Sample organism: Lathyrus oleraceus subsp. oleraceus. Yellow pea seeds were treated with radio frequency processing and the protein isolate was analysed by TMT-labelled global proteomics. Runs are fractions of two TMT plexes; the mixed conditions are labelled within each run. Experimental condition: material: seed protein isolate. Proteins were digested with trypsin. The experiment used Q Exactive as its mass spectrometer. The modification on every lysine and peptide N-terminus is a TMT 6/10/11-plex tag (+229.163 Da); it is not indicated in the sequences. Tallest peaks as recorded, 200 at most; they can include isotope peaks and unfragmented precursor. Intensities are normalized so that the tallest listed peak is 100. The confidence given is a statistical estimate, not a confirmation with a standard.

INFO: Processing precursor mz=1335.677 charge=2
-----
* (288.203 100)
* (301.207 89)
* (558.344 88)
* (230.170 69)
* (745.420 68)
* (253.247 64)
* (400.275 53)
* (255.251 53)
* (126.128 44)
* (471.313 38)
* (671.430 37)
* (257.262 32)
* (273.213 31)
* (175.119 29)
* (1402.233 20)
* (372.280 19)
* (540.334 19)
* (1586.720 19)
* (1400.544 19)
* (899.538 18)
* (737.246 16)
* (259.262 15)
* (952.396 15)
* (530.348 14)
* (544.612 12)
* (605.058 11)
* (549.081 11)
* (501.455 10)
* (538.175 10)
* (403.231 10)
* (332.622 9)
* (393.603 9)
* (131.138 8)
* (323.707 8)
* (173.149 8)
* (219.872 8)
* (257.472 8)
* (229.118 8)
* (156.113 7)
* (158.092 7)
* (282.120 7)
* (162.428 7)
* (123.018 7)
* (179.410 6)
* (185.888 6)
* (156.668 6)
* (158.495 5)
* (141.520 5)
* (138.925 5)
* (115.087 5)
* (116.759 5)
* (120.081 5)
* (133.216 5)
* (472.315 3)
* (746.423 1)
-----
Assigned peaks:
- 120.08: F immonium
- 126.13: reporter
- 131.14: reporter
- 158.09: y1-NH3
- 175.12: y1
- 229.12: int ID
- 230.17: tag ion
- 273.21: a1
- 288.20: y2
- 301.21: b1
- 372.28: a2
- 400.28: b2
- 403.23: y3
- 471.31: b3
- 472.32: b3 isotope
- 530.35: a4
- 540.33: b4-H2O
- 558.34: b4
- 671.43: b5
- 745.42: y7
- 746.42: y7 isotope
- 899.54: b7
Sequence: AVASLIDEYFSNGDVDLAASDLR (fairly confident, 90%)
PTMs: only the fixed ones | Chemical formula: C114[13C]4H185N28[15N]O41 | Calculated monoisotopic mass: 2669.3387 Da | Matched intensity: 64% | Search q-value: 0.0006 | From protein: Peptide chain release factor 1 (KIW84_041984, A0A9D5AQ11) | Protein positions: 128-150 | Measured neutral mass: 2669.339 Da